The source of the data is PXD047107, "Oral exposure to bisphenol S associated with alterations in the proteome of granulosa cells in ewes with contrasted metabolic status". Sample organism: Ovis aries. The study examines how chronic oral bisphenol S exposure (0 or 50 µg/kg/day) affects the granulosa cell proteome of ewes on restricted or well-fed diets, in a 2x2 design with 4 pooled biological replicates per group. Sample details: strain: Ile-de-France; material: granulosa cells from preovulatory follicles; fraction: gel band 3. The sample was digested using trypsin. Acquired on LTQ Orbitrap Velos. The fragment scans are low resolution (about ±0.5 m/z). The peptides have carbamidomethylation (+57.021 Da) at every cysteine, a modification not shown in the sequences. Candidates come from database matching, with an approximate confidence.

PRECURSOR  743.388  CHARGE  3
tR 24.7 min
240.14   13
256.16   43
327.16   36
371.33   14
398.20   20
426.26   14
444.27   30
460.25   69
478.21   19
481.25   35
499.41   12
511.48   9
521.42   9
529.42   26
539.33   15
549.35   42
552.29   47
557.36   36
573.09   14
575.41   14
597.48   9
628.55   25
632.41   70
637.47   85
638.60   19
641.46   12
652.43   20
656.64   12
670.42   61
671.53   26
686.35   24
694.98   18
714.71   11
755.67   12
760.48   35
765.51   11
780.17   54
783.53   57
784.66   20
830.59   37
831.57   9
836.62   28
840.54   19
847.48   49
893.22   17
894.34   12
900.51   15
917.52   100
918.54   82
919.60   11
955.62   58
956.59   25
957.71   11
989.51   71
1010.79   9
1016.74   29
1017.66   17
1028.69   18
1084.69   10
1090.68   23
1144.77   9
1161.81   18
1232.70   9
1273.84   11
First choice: GEKELLIGN(deam)EKVSSGHATTTR
Certainty: 0.98
Alternative assignments: none
Formula: C93H158N28O35
Calculated mass: 2227.1444 Da
Intensity explained: 51%
Observed mass: 2227.142 Da
Residues the ladder does not order: G1-E4, K11-V12, S14-G15, A17-R21
Fragment assignments: 426.26 b4-H2O, 444.27 b4, 478.21 y4 or b9^2, 539.33 b5-H2O, 549.35 y5, 557.36 b5, 573.09 y11^2, 628.55 y12-H2O^2, 637.47 y12^2, 652.43 b6-H2O, 656.64 b12^2, 670.42 b6, 671.53 b6 13C, 686.35 y6, 694.98 y13^2, 765.51 b7-H2O, 780.17 y15^2, 783.53 b7, 784.66 b7 13C, 830.59 y8, 831.57 y8 13C, 836.62 y16^2, 840.54 b8 or b16^2, 893.22 y17^2, 900.51 y9-NH3, 917.52 y9, 955.62 b9, 956.59 b9 13C, 1084.69 b10, 1144.77 y11, 1273.84 y12